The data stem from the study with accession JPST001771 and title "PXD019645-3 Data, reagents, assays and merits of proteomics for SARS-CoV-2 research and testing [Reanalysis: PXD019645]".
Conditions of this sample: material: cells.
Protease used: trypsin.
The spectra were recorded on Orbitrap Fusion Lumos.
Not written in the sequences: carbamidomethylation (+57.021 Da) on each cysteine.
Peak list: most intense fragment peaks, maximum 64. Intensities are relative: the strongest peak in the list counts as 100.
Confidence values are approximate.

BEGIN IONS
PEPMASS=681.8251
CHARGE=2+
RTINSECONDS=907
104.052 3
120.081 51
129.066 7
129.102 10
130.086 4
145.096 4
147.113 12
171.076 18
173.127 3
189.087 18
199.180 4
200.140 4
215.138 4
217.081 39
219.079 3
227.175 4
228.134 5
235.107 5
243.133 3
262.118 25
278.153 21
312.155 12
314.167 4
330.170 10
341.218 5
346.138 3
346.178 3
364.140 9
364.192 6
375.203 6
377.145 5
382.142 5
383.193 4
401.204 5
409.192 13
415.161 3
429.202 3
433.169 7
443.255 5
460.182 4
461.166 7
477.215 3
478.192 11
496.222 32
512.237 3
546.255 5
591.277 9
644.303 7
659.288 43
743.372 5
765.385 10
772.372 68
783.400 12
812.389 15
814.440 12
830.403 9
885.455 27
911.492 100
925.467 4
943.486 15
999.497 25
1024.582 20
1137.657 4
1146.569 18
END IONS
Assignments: imm. M (104.052); imm. F (120.081); y1-18 (129.102); y1-17 (130.086); y1 (147.113); a2 (189.087); internal IL-28 (199.180); internal NI-28 (200.140); b2 (217.081); internal SM (219.079); internal IL (227.175); internal NI (228.134); internal FN (262.118); y2 (278.153); internal NIL (341.218); b3-18 (346.138); internal FNI (375.203); internal DFN (377.145); internal YSM (382.142); y3 (409.192); b4-18 (460.182); b4-17 (461.166); b4 (478.192); y4 (496.222); b5 (591.277); y5 (659.288); y6 (772.372); y7 (885.455); y8 (999.497); y9 (1146.569)
Leading candidate: TDFNILYSMMK (confident)
Mods: none; Chemical formula: C61H95N13O18S2; Theoretical neutral mass: 1361.6359 Da; Explained intensity: 59%; Bonds covered: 9 of 10; Precursor neutral mass: 1361.636 Da; Residues whose order the peaks leave open: T1-D2